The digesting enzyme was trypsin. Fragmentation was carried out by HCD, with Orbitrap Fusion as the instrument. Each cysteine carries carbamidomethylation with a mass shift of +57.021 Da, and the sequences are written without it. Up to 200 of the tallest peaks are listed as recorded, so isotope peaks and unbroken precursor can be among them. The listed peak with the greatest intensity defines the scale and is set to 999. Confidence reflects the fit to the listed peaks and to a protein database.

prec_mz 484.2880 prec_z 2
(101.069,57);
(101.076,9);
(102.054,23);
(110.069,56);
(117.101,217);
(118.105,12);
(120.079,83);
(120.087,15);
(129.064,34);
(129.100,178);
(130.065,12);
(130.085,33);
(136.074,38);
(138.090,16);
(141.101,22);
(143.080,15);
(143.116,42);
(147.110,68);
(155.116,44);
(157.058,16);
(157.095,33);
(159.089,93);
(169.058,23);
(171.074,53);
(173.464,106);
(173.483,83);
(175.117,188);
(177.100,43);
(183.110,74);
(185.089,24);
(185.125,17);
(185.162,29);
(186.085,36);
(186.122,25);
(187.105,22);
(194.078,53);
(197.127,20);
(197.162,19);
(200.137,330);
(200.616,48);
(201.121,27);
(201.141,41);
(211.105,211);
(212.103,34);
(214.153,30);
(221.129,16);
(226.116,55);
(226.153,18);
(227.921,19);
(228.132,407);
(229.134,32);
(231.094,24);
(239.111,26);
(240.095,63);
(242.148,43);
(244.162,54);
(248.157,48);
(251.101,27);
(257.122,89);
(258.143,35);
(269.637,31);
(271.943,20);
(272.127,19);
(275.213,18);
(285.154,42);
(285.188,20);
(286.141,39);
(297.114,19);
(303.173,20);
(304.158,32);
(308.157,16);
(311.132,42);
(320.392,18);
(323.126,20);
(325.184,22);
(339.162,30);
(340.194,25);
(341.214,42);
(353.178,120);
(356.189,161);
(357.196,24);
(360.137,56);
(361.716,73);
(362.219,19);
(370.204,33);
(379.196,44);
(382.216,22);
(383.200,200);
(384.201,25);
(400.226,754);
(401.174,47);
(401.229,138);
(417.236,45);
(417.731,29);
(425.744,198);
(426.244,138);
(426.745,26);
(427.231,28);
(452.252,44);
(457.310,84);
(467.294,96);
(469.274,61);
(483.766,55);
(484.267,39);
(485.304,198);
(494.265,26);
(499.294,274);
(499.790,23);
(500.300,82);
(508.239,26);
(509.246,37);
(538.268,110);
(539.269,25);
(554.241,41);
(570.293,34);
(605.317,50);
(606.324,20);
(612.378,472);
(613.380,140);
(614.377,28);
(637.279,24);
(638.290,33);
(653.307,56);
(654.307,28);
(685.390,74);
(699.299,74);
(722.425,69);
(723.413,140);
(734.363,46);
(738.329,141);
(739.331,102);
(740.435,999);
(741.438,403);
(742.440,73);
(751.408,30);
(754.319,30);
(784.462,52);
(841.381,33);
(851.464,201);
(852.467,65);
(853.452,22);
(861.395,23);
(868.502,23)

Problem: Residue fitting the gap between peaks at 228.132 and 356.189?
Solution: Peak-to-peak difference 128.057; matches glutamine (Q), residue mass 128.059.

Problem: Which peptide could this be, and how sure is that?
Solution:
- VQQLVPQR, probability 0.99

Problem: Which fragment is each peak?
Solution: 101.07: immonium Q, 175.12: y1, 197.13: internal VP, 200.14: a2, 201.14: a2 M+1, 211.11: b2-NH3, 214.15: internal QL-CO, 226.12: internal PQ, 228.13: b2, 229.13: b2 M+1, 242.15: internal QL, 257.12: internal QQ, 303.17: y2, 325.18: internal VPQ, 339.16: b3-NH3, 341.21: internal QLV, 356.19: b3, 357.20: b3 M+1, 370.20: internal QQL, 382.22: y3-H2O, 383.20: y3-NH3, 384.20: y3-NH3 M+1, 400.23: y3, 401.23: y3 M+1, 452.25: b4-NH3, 469.27: b4, 499.29: y4, 500.30: y4 M+1, 612.38: y5, 613.38: y5 M+1, 723.41: y6-NH3, 740.44: y6, 741.44: y6 M+1, 742.44: y6 M+2, 851.46: y7-NH3, 852.47: y7-NH3 M+1, 868.50: y7
Likely co-fragmented peptide: RDEPSNVVDYEK (3+, m/z 484.23): 147.11: y1, 401.17: b3, 554.24: y4, 653.31: y5, 699.30: b6